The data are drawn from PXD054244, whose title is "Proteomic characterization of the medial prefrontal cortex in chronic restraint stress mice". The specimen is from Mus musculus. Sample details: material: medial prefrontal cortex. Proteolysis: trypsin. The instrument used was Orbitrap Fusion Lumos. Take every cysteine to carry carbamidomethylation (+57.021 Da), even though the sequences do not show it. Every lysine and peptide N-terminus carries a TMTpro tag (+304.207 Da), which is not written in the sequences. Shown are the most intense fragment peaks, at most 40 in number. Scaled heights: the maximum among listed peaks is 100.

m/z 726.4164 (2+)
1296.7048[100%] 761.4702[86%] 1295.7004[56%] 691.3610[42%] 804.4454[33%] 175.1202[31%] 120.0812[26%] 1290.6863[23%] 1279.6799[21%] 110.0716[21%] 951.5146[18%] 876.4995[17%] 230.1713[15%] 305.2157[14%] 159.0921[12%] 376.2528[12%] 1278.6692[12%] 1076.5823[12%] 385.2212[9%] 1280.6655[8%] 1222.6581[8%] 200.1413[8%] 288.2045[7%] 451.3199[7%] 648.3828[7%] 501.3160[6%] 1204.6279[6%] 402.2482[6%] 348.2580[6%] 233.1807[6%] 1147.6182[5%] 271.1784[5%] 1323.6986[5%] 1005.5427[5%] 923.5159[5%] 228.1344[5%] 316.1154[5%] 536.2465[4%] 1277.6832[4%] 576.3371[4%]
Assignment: AAEDLFVNIR
Confidence: very strong
Could also be: none found
Mods: only the fixed ones | Formula: C59[13C]7H107N15[15N]2O19 | Explained intensity: 54% | Bond coverage: 9 of 9 | Organism: Mus musculus | Observed mass: 1450.818 Da | Stretches of unproven order: none
What each peak is: 761.4702 is y6 | 691.3610 is b4 | 804.4454 is b5 | 175.1202 is y1 | 120.0812 is immonium F | 951.5146 is b6 | 876.4995 is y7 | 305.2157 is cleaved tag | 376.2528 is b1 | 1076.5823 is y9 | 385.2212 is y3-NH3 | 200.1413 is int NI-CO | 288.2045 is y2 | 648.3828 is y5 | 501.3160 is y4 | 402.2482 is y3 | 348.2580 is a1 | 271.1784 is y2-NH3 | 1005.5427 is y8 | 923.5159 is a6 | 228.1344 is int NI | 316.1154 is int AED | 576.3371 is b3